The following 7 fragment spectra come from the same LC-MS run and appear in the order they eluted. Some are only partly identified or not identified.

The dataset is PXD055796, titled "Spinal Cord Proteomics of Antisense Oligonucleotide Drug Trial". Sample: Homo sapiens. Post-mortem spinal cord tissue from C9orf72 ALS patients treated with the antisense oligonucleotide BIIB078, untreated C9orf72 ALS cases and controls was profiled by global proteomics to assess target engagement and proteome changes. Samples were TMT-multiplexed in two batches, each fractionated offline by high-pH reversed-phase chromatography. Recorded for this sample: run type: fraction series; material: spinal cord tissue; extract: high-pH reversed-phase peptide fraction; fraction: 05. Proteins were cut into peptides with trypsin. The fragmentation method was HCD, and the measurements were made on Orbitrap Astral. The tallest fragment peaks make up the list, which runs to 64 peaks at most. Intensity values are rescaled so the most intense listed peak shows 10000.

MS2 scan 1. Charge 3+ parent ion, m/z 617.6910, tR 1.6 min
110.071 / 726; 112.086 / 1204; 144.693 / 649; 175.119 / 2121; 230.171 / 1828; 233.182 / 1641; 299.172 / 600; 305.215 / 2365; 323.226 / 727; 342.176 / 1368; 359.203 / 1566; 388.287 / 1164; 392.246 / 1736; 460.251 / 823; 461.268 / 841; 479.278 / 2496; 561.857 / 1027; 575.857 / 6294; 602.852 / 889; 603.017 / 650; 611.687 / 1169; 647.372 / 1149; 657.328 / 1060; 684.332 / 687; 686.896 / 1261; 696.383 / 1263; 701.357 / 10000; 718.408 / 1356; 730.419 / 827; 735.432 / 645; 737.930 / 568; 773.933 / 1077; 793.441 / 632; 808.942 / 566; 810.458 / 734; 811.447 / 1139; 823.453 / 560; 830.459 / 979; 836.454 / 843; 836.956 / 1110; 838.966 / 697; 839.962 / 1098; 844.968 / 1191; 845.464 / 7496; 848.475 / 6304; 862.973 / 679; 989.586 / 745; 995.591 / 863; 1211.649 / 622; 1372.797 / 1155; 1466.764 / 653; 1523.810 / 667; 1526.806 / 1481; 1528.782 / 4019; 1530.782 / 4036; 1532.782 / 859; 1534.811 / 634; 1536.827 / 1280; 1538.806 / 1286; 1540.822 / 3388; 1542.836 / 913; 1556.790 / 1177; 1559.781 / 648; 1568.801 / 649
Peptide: [TMTpro]-SSPAAK[TMTpro]PGSTPSR
Estimated confidence: 0.99
Runners-up: nothing close
Molecular formula: C67[13C]14H137N19[15N]4O25
Matched intensity: 40%
Bond coverage: 8 of 12
Residues whose order the peaks leave open: P3-A4, P7-S9, P11-S12
Peaks accounted for:
  112.086 immonium R-NH3
  175.119 y1
  305.215 cleaved tag
  342.176 y3-NH3
  359.203 y3
  392.246 b1
  460.251 y4
  461.268 b2-H2O
  479.278 b2
  575.857 b6++
  602.852 y9++
  611.687 precursor-H2O+++
  647.372 b4
  684.332 y7-NH3
  686.896 y11++
  701.357 y7
  718.408 b5
  730.419 y12++
  737.930 b10-H2O++
  830.459 b12-NH3++
  1372.797 y11

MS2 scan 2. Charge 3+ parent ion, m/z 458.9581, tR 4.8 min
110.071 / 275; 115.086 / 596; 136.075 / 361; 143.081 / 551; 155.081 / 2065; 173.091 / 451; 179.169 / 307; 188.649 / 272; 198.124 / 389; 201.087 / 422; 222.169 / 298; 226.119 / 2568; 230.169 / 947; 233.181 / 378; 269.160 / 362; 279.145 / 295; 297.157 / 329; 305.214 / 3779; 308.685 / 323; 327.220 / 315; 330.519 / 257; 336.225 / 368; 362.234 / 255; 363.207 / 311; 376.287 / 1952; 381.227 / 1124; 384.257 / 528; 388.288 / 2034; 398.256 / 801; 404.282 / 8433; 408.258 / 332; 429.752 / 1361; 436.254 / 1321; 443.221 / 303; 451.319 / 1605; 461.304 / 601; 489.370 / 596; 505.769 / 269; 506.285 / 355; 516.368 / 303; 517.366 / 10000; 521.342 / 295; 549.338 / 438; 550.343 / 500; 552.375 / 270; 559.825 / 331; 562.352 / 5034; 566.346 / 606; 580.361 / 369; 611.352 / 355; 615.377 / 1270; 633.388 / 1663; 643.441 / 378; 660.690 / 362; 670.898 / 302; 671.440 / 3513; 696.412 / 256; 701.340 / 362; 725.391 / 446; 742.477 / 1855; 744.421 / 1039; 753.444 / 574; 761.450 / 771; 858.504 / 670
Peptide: [TMTpro]-VIPGAAE[Dehydrated]K[TMTpro]
Estimated confidence: 0.85
Runners-up: nothing close
Molecular formula: C51[13C]14H109N11[15N]4O16
Matched intensity: 73%
Bond coverage: 7 of 7
Residues whose order the peaks leave open: none
Peaks accounted for:
  115.086 internal AA-CO
  143.081 internal AA
  155.081 internal PG
  226.119 internal PGA
  297.157 internal PGAA
  305.214 cleaved tag
  308.685 y3-NH3++
  376.287 a1
  381.227 y5++
  404.282 b1
  429.752 y6++
  451.319 y1
  489.370 a2
  517.366 b2
  562.352 y2
  615.377 y3-H2O
  633.388 y3
  643.441 a4
  671.440 b4
  742.477 b5
  744.421 y5-NH3
  761.450 y5
  858.504 y6

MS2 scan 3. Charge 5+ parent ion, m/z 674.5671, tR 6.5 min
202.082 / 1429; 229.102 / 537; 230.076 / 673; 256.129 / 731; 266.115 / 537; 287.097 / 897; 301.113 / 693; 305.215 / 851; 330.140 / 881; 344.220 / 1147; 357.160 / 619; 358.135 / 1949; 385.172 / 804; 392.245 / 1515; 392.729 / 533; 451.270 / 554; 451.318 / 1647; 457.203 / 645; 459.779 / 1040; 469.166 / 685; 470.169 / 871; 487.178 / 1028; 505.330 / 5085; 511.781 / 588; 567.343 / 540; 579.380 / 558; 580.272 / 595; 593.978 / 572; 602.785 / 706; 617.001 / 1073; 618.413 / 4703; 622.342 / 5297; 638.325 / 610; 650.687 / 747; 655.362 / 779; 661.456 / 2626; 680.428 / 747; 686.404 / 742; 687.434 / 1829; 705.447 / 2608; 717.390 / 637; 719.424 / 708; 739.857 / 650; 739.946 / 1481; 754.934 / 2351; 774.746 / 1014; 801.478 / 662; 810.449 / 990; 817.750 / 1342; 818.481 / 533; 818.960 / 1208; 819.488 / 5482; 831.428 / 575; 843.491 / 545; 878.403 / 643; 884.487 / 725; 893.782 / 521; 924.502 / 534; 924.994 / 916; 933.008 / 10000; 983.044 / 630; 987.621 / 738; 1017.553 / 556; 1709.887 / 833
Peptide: [TMTpro]-SLLSNVEGDNAVPMQHNNRPTQPLK[TMTpro] as its M+1 isotope
Estimated confidence: 0.98
Runners-up: nothing close
Molecular formula: C132[13C]14H241N39[15N]4O45S
Matched intensity: 67%
Bond coverage: 14 of 24
Residues whose order the peaks leave open: V6-A11, N17-R19, P20-Q22, P23-L24
Peaks accounted for:
  202.082 internal SN
  229.102 internal PM
  230.076 internal DN
  287.097 internal GDN
  301.113 internal DNA
  305.215 cleaved tag
  357.160 internal PMQ
  358.135 internal GDNA
  392.245 b1
  451.318 y1
  505.330 b2
  618.413 b3
  622.342 y13+++
  655.362 y14+++
  661.456 y3
  686.404 y9++
  687.434 b4-H2O
  705.447 b4
  754.934 y10++
  801.478 b5-H2O
  810.449 y11-NH3++
  818.960 y11++
  819.488 b5
  884.487 y12++
  924.502 y13-NH3++
  933.008 y13++
  987.621 y6

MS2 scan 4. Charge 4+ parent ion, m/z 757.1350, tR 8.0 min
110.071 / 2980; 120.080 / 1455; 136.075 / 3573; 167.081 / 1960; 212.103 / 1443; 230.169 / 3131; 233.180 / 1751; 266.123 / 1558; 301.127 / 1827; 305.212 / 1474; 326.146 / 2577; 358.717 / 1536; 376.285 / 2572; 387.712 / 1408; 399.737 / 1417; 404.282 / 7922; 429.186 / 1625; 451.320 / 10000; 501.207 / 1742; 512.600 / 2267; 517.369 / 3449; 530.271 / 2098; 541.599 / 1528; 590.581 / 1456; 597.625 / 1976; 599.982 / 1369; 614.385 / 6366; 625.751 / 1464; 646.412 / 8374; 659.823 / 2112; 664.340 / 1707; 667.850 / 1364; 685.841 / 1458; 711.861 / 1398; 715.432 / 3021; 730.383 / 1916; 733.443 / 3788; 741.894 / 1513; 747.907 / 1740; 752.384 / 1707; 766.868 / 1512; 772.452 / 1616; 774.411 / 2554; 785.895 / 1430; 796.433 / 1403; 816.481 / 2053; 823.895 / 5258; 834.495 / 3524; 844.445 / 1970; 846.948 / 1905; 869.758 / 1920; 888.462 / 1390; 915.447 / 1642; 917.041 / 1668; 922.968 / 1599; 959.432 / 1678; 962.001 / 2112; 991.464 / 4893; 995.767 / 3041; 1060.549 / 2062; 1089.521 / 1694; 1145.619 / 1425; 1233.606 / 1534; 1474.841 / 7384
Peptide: [TMTpro]-VLESTPNNGYLYHQIGC[Carbamidomethyl]C[Carbamidomethyl]YK[TMTpro] as its M+1 isotope
Estimated confidence: 0.70
Runners-up: [TMTpro]-VLESTPNN[Deamidated]GYLYHQIGC[Carbamidomethyl]C[Carbamidomethyl]YK[TMTpro] (prob. 0.20)
A deamidated peptide is hard to tell from a heavier isotope of the unmodified one.
Peaks accounted for, assuming the first:
  110.071 immonium H
  136.075 immonium Y
  212.103 internal PN
  266.123 internal HQ
  326.146 internal PNN
  376.285 a1
  387.712 y3++
  404.282 b1
  429.186 internal YHQ
  451.320 y1
  517.369 b2
  614.385 y2
  646.412 b3
  715.432 b4-H2O
  733.443 b4
  752.384 precursor-H2O++++
  766.868 y9++
  774.411 y3
  816.481 b5-H2O
  834.495 b5
  888.462 b13-NH3++
  991.464 y5

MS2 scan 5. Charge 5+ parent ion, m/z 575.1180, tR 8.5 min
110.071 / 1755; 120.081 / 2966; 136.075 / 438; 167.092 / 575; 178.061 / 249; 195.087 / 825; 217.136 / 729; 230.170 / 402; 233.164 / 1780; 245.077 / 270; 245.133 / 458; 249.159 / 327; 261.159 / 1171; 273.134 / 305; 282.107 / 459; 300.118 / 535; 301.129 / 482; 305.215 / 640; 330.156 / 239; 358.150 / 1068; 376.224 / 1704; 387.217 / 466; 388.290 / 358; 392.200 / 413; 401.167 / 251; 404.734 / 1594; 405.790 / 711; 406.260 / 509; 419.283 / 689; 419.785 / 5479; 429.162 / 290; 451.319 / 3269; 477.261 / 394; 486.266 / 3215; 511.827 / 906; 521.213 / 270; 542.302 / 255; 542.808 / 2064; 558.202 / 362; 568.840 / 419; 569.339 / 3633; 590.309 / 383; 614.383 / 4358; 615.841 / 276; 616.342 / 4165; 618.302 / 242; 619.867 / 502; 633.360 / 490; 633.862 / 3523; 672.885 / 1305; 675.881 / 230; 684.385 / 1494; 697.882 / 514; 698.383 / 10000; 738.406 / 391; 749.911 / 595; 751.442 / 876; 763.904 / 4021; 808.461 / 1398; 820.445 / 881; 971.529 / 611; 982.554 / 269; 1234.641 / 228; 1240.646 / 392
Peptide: [TMTpro]-TK[TMTpro]PSDEEMLFIYGHYK[TMTpro] as its M+1 isotope
Estimated confidence: 0.99
Runners-up: nothing close
Molecular formula: C114[13C]21H207N23[15N]6O36S
Matched intensity: 87%
Bond coverage: 14 of 15
Residues whose order the peaks leave open: P3-S4
Peaks accounted for:
  110.071 immonium H
  120.081 immonium F
  136.075 immonium Y
  167.092 internal GH-CO
  195.087 internal GH
  217.136 internal ML-CO
  233.164 internal LF-CO
  245.077 internal DE
  245.133 internal ML
  261.159 internal LF
  273.134 internal HY-CO
  282.107 internal PSD-H2O
  300.118 internal PSD
  301.129 internal HY
  305.215 cleaved tag
  358.150 internal YGH
  376.224 y3++
  392.200 internal MLF
  404.734 y4++
  406.260 b1
  419.785 b2++
  429.162 internal PSDE
  451.319 y1
  486.266 y5++
  511.827 b4++
  521.213 internal YGHY
  542.808 y6++
  558.202 internal PSDEE
  569.339 b5++
  614.383 y2
  616.342 y7++
  633.862 b6++
  672.885 y8++
  698.383 b7++
  738.406 y9++
  751.442 y3
  763.904 b8++
  808.461 y4
  820.445 b9++
  971.529 y5

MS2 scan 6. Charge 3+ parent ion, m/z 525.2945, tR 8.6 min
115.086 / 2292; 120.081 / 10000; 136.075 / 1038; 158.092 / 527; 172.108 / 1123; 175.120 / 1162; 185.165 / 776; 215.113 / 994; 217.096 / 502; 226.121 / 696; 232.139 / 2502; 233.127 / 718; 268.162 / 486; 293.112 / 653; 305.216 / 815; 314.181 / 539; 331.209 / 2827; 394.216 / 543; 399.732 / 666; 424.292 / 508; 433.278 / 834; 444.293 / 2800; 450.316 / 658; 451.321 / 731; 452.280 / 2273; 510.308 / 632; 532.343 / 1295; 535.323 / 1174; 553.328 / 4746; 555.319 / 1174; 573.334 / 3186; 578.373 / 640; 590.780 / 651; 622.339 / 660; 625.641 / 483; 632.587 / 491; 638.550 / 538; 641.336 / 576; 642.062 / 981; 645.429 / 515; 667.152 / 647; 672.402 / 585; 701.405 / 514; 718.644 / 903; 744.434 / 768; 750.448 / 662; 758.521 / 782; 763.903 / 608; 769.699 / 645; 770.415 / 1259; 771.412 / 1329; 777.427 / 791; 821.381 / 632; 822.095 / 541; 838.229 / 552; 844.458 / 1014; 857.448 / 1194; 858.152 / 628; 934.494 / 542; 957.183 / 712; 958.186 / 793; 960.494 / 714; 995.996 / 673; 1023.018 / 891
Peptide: [TMTpro]-FTFSGRELVGR as its M+1 isotope
Estimated confidence: 0.90
Runners-up: nothing close
Molecular formula: C65[13C]7H114N18[15N]2O19
Matched intensity: 51%
Bond coverage: 8 of 10
Residues whose order the peaks leave open: F3-G5
Peaks accounted for:
  120.081 immonium F
  158.092 y1-NH3
  175.120 y1
  215.113 y2-NH3
  232.139 y2
  305.216 cleaved tag
  314.181 y3-NH3
  331.209 y3
  424.292 a1
  444.293 y4
  452.280 b1
  535.323 b2-H2O
  553.328 b2
  555.319 y5-H2O
  573.334 y5
  672.402 a3
  844.458 b5

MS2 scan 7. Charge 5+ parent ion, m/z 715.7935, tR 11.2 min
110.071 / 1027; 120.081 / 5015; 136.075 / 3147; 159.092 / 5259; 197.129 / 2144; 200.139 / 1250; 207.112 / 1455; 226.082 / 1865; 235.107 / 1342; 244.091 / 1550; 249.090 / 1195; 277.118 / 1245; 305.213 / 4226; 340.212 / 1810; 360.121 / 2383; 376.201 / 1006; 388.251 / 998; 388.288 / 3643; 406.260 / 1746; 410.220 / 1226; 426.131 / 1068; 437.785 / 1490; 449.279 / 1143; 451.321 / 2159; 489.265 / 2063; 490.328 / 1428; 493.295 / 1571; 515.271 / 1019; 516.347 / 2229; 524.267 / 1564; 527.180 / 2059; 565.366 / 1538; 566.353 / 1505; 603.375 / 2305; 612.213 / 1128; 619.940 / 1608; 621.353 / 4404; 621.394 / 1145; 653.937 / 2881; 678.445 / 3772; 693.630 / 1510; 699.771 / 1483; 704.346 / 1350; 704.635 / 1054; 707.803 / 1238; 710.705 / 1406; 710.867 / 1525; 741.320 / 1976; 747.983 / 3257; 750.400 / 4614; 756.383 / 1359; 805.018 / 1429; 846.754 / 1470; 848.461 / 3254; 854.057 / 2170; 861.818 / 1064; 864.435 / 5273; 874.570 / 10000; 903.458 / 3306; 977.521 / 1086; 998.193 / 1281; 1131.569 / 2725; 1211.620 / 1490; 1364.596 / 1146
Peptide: [TMTpro]-TSQENISFETM[Oxidation]YDVLSTK[TMTpro]PVLNK[TMTpro] as its M+2 isotope
Estimated confidence: 0.99
Runners-up: nothing close
Molecular formula: C140[13C]21H261N31[15N]6O50S
Matched intensity: 53%
Bond coverage: 14 of 22
Residues whose order the peaks leave open: S7-F8, E9-D13, V14-L15, S16-T17, P19-V20
Peaks accounted for:
  120.081 immonium F
  136.075 immonium Y
  197.129 internal PV
  207.112 internal SF-CO
  226.082 internal EN-H2O
  235.107 internal SF
  244.091 internal EN
  249.090 internal TM[Oxidation]
  277.118 internal FE
  305.213 cleaved tag
  406.260 b1
  426.131 internal M[Oxidation]YD
  437.785 y5++
  451.321 y1
  493.295 b2
  527.180 internal TM[Oxidation]YD
  565.366 y2
  621.353 b3
  653.937 y6++
  678.445 y3
  747.983 y8++
  750.400 b4
  854.057 y10++
  864.435 b5
  874.570 y5
  977.521 b6
  1211.620 b8